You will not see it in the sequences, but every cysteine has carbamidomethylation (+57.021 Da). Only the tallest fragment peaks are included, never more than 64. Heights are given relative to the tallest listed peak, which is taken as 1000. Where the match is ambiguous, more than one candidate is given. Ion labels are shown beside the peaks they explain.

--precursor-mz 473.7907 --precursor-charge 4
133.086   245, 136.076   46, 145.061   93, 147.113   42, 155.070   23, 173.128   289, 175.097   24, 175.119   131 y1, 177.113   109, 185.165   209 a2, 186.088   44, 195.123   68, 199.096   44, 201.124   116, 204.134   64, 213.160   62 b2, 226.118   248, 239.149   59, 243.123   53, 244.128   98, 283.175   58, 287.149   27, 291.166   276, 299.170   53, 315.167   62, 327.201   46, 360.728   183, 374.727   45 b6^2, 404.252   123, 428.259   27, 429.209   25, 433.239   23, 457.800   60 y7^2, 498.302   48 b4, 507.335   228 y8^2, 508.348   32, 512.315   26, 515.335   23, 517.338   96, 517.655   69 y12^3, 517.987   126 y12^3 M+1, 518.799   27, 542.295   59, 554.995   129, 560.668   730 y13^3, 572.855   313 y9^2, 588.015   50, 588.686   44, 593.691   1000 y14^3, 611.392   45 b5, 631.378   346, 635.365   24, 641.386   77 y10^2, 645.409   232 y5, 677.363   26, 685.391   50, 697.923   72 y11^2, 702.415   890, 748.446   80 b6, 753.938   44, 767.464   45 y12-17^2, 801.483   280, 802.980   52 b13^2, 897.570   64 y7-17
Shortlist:
- LVERLHMVLRPFLLR (prob. 0.99)
PTMs: none
Molecular formula: C88H150N26O18S
Precursor error: -0.3 ppm
Organism: Homo sapiens
Neutral mass: 1891.134 Da
Stretches of unproven order: L9-R10, P11-L13

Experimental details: Derived from Homo sapiens. Sample conditions: strain: U2OS; treatment: hydroxyurea; time: 24 h; extract: His10-SUMO-2 conjugate purification (denaturing). The proteins underwent trypsin digestion. Fragmentation used: HCD.